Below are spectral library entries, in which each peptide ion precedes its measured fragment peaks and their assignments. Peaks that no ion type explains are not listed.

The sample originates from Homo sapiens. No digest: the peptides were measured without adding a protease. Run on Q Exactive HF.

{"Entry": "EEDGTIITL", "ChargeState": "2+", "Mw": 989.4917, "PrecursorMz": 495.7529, "ms2": {"74.060": [53, "immonium T"],"84.045": [8, "immonium E-H2O"],"86.097": [100, "immonium L/I"],"88.040": [1, "immonium D"],"102.055": [3, "a1"],"132.102": [33, "y1"],"199.180": [2, "internal II-CO"],"215.138": [15, "y2-H2O"],"227.174": [1, "internal II"],"231.097": [5, "a2"],"233.148": [40, "y2"],"241.081": [7, "b2-H2O"],"256.092": [7, "internal DGT-H2O"],"259.091": [3, "b2"],"274.102": [5, "internal DGT"],"328.223": [4, "y3-H2O"],"356.108": [3, "b3-H2O"],"374.120": [1, "b3"],"387.185": [1, "internal DGTI"],"413.129": [2, "b4-H2O"],"514.177": [11, "b5-H2O"],"532.185": [2, "b5"],"627.262": [4, "b6-H2O"],"645.271": [2, "b6"]}}
How sure: secure

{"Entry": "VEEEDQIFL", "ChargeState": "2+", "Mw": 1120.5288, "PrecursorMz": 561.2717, "ms2": {"84.045": [13, "immonium E-H2O"],"86.097": [94, "immonium L/I"],"88.040": [2, "immonium D"],"101.071": [6, "immonium Q"],"102.055": [9, "immonium E"],"120.081": [100, "immonium F"],"132.102": [33, "y1"],"201.123": [8, "a2"],"229.118": [9, "b2"],"241.082": [4, "internal EE-H2O"],"244.092": [9, "internal DQ"],"259.092": [4, "internal EE"],"279.169": [14, "y2"],"355.123": [3, "internal EDQ-H2O"],"357.176": [2, "internal DQI"],"358.160": [4, "b3"],"373.135": [3, "internal EDQ"],"388.135": [3, "internal EEE"],"487.198": [3, "b4"],"502.176": [3, "internal EEDQ"],"602.227": [3, "b5"],"712.276": [2, "b6-H2O"],"730.286": [4, "b6"]}}
How sure: secure

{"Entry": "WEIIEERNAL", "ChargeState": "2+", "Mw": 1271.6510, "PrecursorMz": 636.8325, "ms2": {"102.055": [24, "immonium E"],"132.102": [32, "y1"],"159.091": [86, "immonium W"],"288.133": [41, "a2"],"316.128": [100, "b2"],"429.215": [9, "b3"],"473.283": [12, "y4"],"602.324": [32, "y5"],"731.368": [57, "y6"],"844.449": [61, "y7"],"957.536": [88, "y8"],"1068.558": [14, "y9-H2O"],"1086.579": [30, "y9"]}}
How sure: secure

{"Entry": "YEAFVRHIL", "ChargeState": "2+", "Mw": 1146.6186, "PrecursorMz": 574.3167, "ms2": {"84.045": [6, "immonium E-H2O"],"86.097": [78, "immonium L/I"],"102.055": [9, "immonium E"],"110.072": [26, "immonium H"],"112.087": [3, "immonium R-NH3"],"120.081": [51, "immonium F"],"132.102": [9, "y1"],"136.076": [100, "immonium Y"],"219.113": [2, "internal AF"],"223.155": [6, "internal HI-CO"],"245.185": [4, "y2"],"251.151": [7, "internal HI"],"265.118": [35, "a2"],"293.113": [25, "b2"],"336.157": [7, "a3"],"364.150": [5, "b3"],"382.245": [3, "y3"],"474.283": [3, "internal AFVR"],"483.777": [3, "y8-H2O^2+"],"538.340": [5, "y4"],"637.410": [7, "y5"],"766.377": [5, "b6"],"784.484": [8, "y6"],"855.519": [32, "y7"],"875.445": [3, "a7"],"903.452": [11, "b7"],"984.566": [11, "y8"]}}
How sure: secure

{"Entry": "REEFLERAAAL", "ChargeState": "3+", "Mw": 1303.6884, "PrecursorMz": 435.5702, "ms2": {"102.055": [19, "immonium E"],"112.087": [13, "immonium R-NH3"],"120.081": [80, "immonium F"],"132.102": [100, "y1"],"203.139": [19, "y2"],"269.122": [6, "b2-NH3"],"286.151": [8, "b2"],"387.198": [7, "a3"],"415.193": [47, "b3"],"472.227": [5, "b7-NH3^2+"],"480.749": [51, "b7^2+"],"501.316": [6, "y5"],"507.753": [7, "b8-NH3^2+"],"516.266": [27, "b8^2+"],"534.264": [12, "a4"],"543.270": [8, "b9-NH3^2+"],"551.786": [53, "b9^2+"],"562.259": [19, "b4"],"587.301": [26, "b10^2+"],"630.355": [23, "y6"],"675.338": [11, "b5"],"804.382": [9, "b6"]}}
How sure: secure